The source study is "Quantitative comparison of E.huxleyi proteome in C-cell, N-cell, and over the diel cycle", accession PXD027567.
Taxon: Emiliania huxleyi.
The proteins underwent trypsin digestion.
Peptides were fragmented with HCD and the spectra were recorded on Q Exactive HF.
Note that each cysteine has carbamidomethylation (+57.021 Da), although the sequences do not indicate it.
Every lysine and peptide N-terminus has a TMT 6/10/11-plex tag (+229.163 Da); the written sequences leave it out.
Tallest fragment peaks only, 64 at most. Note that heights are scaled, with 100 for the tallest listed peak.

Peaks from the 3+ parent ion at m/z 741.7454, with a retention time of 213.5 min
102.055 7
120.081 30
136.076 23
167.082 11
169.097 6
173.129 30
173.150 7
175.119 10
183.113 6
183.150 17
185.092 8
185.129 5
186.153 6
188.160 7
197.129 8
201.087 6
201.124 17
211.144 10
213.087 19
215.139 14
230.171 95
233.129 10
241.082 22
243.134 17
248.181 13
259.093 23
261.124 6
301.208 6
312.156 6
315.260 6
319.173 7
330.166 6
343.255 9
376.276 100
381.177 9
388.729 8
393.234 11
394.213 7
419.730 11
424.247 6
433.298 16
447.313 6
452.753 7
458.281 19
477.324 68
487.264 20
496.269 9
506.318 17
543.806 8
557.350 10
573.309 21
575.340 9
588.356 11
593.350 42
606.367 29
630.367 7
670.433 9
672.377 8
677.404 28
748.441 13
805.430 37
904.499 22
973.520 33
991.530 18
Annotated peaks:
- 376.276: y1 +K
- 477.324: y2 +T
- 606.367: y3 +E
- 677.404: y4 +A
- 748.441: y5 +A
- 573.309: y14+++
- 393.234: b1 +Y
- 506.318: b2 +L
- 593.350: b3 +S
- 805.430: b5 +PD
- 904.499: b6 +V
- 991.530: b7 +S
- 588.356: y3-H2O
- 575.340: b3-H2O
- 973.520: b7-H2O
- 167.082: internal-SP-H2O
- 173.129: internal-LS-CO
- 183.113: internal-LS-H2O
- 185.092: internal-SP
- 185.129: internal-LA
- 201.087: internal-AE
- 201.124: internal-LS
- 213.087: internal-PD
- 215.139: internal-LE-CO
- 241.082: internal-EE-H2O
- 243.134: internal-LE
- 259.093: internal-EE
- 312.156: internal-PDV
- 330.166: internal-SLE
- 102.055: immonium E
- 136.076: immonium Y
- 230.171: tag ion
Candidate: YLSPDVSLEELAAETK
Probability correct: 0.99
Not ruled out: -
Modifications: only the fixed ones; Molecular formula: C94[13C]8H165N19[15N]2O33; Share of listed intensity explained: 71%; Bonds covered: 11 of 15; Observed mass: 2222.214 Da